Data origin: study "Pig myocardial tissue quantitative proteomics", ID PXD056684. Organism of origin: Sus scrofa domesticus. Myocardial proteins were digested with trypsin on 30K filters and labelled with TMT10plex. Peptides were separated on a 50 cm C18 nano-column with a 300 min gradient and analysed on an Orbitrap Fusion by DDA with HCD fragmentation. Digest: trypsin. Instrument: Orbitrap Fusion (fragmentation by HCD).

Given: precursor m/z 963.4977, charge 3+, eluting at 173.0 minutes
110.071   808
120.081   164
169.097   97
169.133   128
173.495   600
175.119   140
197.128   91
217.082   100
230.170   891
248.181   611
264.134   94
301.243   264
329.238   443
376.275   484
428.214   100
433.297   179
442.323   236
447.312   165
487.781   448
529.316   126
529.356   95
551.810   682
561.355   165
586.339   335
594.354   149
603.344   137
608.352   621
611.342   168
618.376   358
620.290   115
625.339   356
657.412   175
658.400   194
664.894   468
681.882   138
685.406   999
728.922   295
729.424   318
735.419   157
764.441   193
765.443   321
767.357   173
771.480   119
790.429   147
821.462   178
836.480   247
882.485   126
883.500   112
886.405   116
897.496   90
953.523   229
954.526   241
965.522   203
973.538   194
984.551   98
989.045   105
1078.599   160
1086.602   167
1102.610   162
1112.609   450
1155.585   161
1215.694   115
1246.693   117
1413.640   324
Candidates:
  [TMT6plex]-VAEGVPTTQHLLPGLMEGQEYSFR [near certain]
PTMs: a TMT 6/10/11-plex tag on the N-terminus
Elemental formula: C126[13C]4H203N32[15N]O39S
Mass error: -1.0 ppm
Explained intensity: 39%
Residues the ladder does not order: A2-E3, P6-T7, P13-E17, G18-F23
Marked peaks:
110.071   808 "Imm-H"
120.081   164 "Imm-F"
169.097   97 "none"
169.133   128 "none"
173.495   600 "none"
175.119   140 "y1"
197.128   91 "none"
217.082   100 "none"
230.170   891 "cleaved tag"
248.181   611 "none"
264.134   94 "none"
301.243   264 "a1"
329.238   443 "b1"
376.275   484 "none"
428.214   100 "internal PTTQ"
433.297   179 "none"
442.323   236 "none"
447.312   165 "none"
487.781   448 "none"
529.316   126 "b3"
529.356   95 "none"
551.810   682 "none"
561.355   165 "none"
586.339   335 "b4"
594.354   149 "none"
603.344   137 "none"
608.352   621 "none"
611.342   168 "none"
618.376   358 "none"
620.290   115 "none"
625.339   356 "b10²⁺"
657.412   175 "a5"
658.400   194 "none"
664.894   468 "none"
681.882   138 "b11²⁺"
685.406   999 "b5"
728.922   295 "none"
729.424   318 "b12-H2O²⁺"
735.419   157 "none"
764.441   193 "b6-H2O"
765.443   321 "none"
767.357   173 "none"
771.480   119 "none"
790.429   147 "none"
821.462   178 "none"
836.480   247 "none"
882.485   126 "none"
883.500   112 "b7"
886.405   116 "y7"
897.496   90 "none"
953.523   229 "none"
954.526   241 "none"
965.522   203 "none"
973.538   194 "none"
984.551   98 "b8"
989.045   105 "none"
1078.599   160 "none"
1086.602   167 "none"
1102.610   162 "none"
1112.609   450 "b9"
1155.585   161 "none"
1215.694   115 "none"
1246.693   117 "none"
1413.640   324 "y12"